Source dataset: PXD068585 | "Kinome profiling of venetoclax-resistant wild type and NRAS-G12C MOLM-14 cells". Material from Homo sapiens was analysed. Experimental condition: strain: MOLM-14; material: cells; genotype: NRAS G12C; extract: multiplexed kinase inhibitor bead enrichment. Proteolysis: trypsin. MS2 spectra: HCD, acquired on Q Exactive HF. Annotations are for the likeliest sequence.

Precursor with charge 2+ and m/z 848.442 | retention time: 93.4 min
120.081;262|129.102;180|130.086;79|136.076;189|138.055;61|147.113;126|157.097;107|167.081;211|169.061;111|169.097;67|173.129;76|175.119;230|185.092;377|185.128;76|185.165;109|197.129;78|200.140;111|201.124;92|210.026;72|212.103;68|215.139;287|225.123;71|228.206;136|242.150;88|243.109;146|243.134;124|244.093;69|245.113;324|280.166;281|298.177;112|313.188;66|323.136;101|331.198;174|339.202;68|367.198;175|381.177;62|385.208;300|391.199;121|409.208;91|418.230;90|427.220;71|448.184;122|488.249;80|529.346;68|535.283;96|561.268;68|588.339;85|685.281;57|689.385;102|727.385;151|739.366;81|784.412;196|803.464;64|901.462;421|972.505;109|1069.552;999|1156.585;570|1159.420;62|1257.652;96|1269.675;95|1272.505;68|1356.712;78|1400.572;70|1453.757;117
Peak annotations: 147.11 -> y1 | 331.20 -> y3 | 418.23 -> y4 | 588.34 -> y6 | 689.39 -> y7 | 901.46 -> y9 | 972.51 -> y10 | 1069.55 -> y11 | 535.28 -> y11++ | 1156.59 -> y12 | 1269.68 -> y13 | 1356.71 -> y14 | 1453.76 -> y15 | 727.39 -> y15++ | 243.13 -> b2 | 427.22 -> b4 | 129.10 -> y1-H2O | 130.09 -> y1-NH3 | 313.19 -> y3-H2O | 225.12 -> b2-H2O | 409.21 -> b4-H2O | 215.14 -> a2 | 157.10 -> internal-PS-CO | 167.08 -> internal-PS-H2O | 169.10 -> internal-PA | 173.13 -> internal-SL-CO | 185.09 -> internal-PS | 201.12 -> internal-SL | 280.17 -> internal-LPS-H2O | 298.18 -> internal-LPS | 381.18 -> internal-PAPD | 385.21 -> internal-PSLS
Suggested sequence: ELPSLSPAPDTGLSPSK
Confidence: near certain
Modified residues: none | Theoretical neutral mass: 1694.8727 Da | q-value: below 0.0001 | Protein match: Phosphatidylinositol 4-kinase beta (PI4KB, Q9UBF8) | Position in protein: 253-269 | Organism: Homo sapiens | Precursor neutral mass: 1694.869 Da